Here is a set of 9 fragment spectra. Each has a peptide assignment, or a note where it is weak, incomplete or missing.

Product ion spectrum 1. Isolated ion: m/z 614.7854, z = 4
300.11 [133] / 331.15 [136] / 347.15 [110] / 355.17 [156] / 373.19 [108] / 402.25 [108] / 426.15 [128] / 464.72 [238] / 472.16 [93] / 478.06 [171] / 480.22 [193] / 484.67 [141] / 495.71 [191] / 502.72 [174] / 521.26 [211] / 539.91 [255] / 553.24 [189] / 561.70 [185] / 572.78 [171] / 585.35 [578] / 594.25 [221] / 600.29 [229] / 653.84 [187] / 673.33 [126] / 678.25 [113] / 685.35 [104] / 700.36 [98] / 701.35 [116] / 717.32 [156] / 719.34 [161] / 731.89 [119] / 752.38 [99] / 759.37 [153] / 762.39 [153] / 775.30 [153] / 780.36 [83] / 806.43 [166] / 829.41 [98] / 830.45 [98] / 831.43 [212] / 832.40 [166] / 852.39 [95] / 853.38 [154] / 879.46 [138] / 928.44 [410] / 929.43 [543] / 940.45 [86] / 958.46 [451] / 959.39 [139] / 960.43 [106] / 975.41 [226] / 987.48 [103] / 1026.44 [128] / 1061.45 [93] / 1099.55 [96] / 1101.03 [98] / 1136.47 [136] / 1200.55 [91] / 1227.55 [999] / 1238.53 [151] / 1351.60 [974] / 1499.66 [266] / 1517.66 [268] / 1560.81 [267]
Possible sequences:
  LRFPAEDEFPDLSSHN[Deamidated]NHMAK (75%)
  LRFPAEDEFPDLSSHNN[Deamidated]HMAK (10%)
  anything else (15%)
Source protein: Creatine kinase B-type (Ckb, Q04447); Taxon: Mus musculus
Matched peaks (best match): {"600.29": "y5+", "852.39": "y7+", "1026.44": "y9+", "1351.60": "y12+", "585.35": "b5+", "829.41": "b7+", "958.46": "b8+", "759.37": "b13++", "940.45": "b8-H2O+"}

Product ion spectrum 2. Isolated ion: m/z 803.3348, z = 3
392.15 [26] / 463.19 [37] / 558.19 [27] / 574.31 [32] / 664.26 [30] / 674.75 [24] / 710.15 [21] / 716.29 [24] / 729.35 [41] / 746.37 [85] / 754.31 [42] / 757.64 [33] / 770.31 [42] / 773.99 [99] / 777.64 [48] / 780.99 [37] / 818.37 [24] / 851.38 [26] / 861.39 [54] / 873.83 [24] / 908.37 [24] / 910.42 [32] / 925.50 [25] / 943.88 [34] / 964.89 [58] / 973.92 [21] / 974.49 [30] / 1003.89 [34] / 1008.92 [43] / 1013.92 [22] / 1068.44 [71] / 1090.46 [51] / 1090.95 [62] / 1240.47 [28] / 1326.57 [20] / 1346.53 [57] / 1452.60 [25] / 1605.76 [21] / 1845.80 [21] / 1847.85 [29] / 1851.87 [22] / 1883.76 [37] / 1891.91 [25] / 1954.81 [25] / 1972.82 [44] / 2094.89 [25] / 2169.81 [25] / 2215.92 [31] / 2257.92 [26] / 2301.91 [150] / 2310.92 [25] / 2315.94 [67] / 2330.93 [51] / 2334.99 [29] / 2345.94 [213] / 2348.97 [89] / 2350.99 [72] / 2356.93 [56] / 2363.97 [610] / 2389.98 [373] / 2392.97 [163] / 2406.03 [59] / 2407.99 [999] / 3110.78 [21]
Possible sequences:
  NNYATMRP[Oxidation]DSTEIDQDTINR, carrying a calcium ion in place of two protons (+37.947 Da) at an undetermined site (30%)
  NNYATM[Oxidation]RPDSTEIDQDTINR + a calcium ion in place of two protons (+37.947 Da) (site open) (5%)
  anything else (65%)
Matched peaks (best match): {"746.37": "y6+", "861.39": "y7+", "974.49": "y8+", "1008.92": "y17++", "1090.46": "y18++", "392.15": "b3+", "463.19": "b4+", "851.38": "b7+", "1003.89": "b17++", "729.35": "y6-NH3+", "770.31": "y13-H2O++", "964.89": "y16-NH3++", "2215.92": "b19-H2O+", "2407.99": "precursor+"}

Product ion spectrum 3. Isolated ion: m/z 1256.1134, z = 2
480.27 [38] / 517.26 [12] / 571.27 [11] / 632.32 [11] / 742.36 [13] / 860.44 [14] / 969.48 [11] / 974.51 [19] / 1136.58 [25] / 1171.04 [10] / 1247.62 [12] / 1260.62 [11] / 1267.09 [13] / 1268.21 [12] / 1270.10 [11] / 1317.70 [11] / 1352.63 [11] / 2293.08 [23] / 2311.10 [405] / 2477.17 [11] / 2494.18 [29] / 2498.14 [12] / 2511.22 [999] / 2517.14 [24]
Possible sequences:
  SIPTVN[Deamidated]ENLENYYLEVNELEK (80%)
  anything else (20%)
Matched peaks: {"632.32": "y5+", "860.44": "y7+", "1136.58": "y9+", "2311.10": "y19+", "742.36": "b7+", "969.48": "b9+", "2293.08": "y19-H2O+", "2511.22": "precursor+"}

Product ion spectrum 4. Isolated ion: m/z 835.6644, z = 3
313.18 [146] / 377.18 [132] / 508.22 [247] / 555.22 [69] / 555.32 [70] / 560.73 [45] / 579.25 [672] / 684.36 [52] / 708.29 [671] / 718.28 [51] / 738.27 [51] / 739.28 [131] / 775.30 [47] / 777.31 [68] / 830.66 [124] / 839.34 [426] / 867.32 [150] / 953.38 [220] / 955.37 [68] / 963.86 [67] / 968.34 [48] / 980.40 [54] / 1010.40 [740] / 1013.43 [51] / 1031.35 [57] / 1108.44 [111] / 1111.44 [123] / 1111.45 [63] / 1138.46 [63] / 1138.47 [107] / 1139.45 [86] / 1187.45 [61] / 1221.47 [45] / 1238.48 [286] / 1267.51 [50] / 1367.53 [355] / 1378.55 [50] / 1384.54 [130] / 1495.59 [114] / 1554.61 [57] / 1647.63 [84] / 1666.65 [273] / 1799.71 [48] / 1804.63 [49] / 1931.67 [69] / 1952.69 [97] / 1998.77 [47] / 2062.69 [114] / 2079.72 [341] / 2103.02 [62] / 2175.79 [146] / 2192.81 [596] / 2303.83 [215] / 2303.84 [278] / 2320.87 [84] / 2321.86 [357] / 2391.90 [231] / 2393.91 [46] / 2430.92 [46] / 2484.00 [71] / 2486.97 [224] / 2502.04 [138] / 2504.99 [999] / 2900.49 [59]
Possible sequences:
  IAQLEEELEEEQGNM[Oxidation]EAMSDR + a calcium ion in place of two protons (+37.947 Da) (site open) (90%)
Source protein: Myosin-11 (Myh11, O08638); Taxon: Mus musculus
Matched peaks: {"377.18": "y3+", "508.22": "y4+", "579.25": "y5+", "708.29": "y6+", "2079.72": "y17+", "2192.81": "y18+", "2320.87": "y19+", "2391.90": "y20+", "313.18": "b3+", "555.32": "b5+", "684.36": "b6+", "1804.63": "y15-NH3+", "2062.69": "y17-NH3+", "1031.35": "y17-H2O++", "2175.79": "y18-NH3+", "2303.84": "y19-NH3+", "1187.45": "y20-H2O++", "2504.99": "precursor+"}

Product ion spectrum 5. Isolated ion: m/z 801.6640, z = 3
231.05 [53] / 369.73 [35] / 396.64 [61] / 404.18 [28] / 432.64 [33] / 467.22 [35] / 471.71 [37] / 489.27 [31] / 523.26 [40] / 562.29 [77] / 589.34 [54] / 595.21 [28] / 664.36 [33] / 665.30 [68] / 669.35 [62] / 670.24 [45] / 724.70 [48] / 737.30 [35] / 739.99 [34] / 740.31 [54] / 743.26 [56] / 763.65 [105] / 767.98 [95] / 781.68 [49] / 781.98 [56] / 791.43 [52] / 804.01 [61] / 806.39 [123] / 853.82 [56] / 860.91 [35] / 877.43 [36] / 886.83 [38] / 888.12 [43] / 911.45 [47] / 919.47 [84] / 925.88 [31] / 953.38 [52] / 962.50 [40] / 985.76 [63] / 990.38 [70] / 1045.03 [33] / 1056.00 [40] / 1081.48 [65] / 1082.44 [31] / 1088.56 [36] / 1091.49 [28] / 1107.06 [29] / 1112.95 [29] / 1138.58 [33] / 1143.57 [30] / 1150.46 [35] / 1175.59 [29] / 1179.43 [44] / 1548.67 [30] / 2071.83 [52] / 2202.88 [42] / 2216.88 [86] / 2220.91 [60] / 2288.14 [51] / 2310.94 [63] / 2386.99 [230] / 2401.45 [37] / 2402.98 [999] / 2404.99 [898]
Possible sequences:
  NAFAC[Carbamidomethyl]FDEEASGFIHEDHLR and a calcium ion in place of two protons (+37.947 Da), position not fixed by the fragments (40%)
  anything else (60%)
Matched peaks: {"806.39": "y6+", "919.47": "y7+", "562.29": "y9++", "763.65": "y19+++", "523.26": "y4-NH3+", "2402.98": "precursor+"}

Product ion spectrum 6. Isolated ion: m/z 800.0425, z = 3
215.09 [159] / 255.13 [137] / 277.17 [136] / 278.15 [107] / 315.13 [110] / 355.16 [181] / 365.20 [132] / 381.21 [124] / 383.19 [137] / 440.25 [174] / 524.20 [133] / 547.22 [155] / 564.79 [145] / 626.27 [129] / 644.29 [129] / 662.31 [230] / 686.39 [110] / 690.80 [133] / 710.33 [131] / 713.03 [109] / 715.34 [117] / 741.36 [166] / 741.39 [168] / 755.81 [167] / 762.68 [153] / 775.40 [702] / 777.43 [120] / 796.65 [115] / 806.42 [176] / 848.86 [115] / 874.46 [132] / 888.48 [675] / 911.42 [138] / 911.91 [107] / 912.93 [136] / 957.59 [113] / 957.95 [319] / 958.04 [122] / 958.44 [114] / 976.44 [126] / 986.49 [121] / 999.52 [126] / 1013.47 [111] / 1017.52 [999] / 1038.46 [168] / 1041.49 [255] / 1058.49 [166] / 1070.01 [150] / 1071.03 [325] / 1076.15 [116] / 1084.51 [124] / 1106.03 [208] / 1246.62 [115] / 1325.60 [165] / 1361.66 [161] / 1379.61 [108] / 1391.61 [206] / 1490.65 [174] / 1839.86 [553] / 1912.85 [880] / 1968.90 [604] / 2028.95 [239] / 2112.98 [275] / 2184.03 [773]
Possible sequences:
  DVASLGSQLQDTQELLQEETR + a potassium ion in place of a proton (+37.956 Da) (site open) (90%)
Source protein: Myosin-11 (Myh11, O08638); Taxon: Mus musculus
Matched peaks: {"662.31": "y5+", "775.40": "y6+", "888.48": "y7+", "1017.52": "y8+", "1246.62": "y10+", "1912.85": "y16+", "1013.47": "y17++", "2112.98": "y18+", "2184.03": "y19+", "999.52": "b10+", "644.29": "y5-H2O+", "564.79": "y9-NH3++", "355.16": "b4-H2O+"}

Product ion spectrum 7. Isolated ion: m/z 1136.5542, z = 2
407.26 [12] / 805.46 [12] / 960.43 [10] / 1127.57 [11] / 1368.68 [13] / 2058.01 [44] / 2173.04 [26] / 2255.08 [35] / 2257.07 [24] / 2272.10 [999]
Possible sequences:
  VN[Deamidated]ESTQNWHQLENIGNFIK (45%)
  anything else (55%)
Matched peaks: {"407.26": "y3+", "805.46": "y7+", "2058.01": "y17+", "2173.04": "y18+", "1127.57": "precursor-H2O++", "2272.10": "precursor+"}

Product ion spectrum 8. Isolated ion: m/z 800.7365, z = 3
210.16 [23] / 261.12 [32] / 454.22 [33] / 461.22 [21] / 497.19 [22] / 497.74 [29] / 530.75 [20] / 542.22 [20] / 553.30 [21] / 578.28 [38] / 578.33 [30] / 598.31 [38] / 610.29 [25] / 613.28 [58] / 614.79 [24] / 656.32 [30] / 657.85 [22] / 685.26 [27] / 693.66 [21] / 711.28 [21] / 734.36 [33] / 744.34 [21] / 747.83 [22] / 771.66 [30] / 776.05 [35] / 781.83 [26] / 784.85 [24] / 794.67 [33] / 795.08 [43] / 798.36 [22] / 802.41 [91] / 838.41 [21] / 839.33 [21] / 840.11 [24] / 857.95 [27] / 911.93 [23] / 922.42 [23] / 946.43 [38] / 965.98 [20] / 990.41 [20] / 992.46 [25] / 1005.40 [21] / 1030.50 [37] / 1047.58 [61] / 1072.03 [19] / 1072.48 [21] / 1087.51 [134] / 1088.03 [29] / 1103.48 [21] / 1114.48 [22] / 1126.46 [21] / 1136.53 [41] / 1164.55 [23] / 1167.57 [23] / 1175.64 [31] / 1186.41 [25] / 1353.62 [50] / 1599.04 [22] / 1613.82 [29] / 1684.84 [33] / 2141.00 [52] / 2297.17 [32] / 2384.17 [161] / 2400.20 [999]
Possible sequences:
  KVNESTQN[Deamidated]WHQLENIGNFIK (50%)
  KVN[Deamidated]ESTQNWHQLENIGNFIK (10%)
  KVNESTQ[Deamidated]NWHQLENIGNFIK (5%)
  anything else (35%)
Matched peaks (best match): {"578.33": "y5+", "1047.58": "y9+", "1175.64": "y10+", "1613.82": "y13+", "613.28": "b10++", "1353.62": "b11+", "798.36": "b13++", "911.93": "b15++", "2141.00": "b18+", "210.16": "b2-H2O+", "454.22": "b4-NH3+", "2400.20": "precursor+"}

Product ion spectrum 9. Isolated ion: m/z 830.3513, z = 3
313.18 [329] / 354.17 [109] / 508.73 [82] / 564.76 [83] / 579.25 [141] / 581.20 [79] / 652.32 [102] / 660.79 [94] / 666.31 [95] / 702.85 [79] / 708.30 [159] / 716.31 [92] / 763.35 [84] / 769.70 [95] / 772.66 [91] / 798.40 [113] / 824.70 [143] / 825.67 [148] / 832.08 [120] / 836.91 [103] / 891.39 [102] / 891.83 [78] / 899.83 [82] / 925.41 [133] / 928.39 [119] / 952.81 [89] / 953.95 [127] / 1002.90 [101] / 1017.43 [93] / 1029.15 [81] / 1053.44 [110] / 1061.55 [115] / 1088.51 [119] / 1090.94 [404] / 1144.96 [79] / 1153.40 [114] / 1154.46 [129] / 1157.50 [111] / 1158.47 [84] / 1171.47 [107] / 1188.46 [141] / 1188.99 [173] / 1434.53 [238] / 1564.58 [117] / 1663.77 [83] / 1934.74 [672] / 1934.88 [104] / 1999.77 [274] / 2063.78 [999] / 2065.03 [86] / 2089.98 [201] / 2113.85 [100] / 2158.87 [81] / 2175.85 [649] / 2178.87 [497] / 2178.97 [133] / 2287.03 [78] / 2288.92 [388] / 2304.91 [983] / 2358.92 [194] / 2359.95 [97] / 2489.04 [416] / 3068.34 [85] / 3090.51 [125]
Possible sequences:
  IAQLEEELEEEQGNM[Oxidation]EAMSDR with a sodium ion in place of a proton (+21.982 Da) (unlocalised) (40%)
  anything else (60%)
Matched peaks: {"579.25": "y5+", "708.30": "y6+", "1154.46": "y10+", "1434.53": "y12+", "1934.74": "y16+", "2063.78": "y17+", "2304.91": "y19+", "1188.46": "y20++", "313.18": "b3+", "1999.77": "y17-CH4SO+", "2158.87": "y18-H2O+", "2358.92": "y20-NH3+", "2489.04": "precursor+"}

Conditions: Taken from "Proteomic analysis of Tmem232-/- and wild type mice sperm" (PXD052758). Source organism: Mus musculus. Sperm lysed in 8 M urea with protease inhibitors, sonicated, BCA-quantified, trypsin-digested, TMT-labelled; UPLC coupled to timsTOF Pro; MaxQuant search against UniProt mouse. The peptides result from digestion with trypsin. Mass spectrometer used: timsTOF Pro. Fragment m/z values are singly charged equivalents where a charge could be assigned, and as recorded otherwise.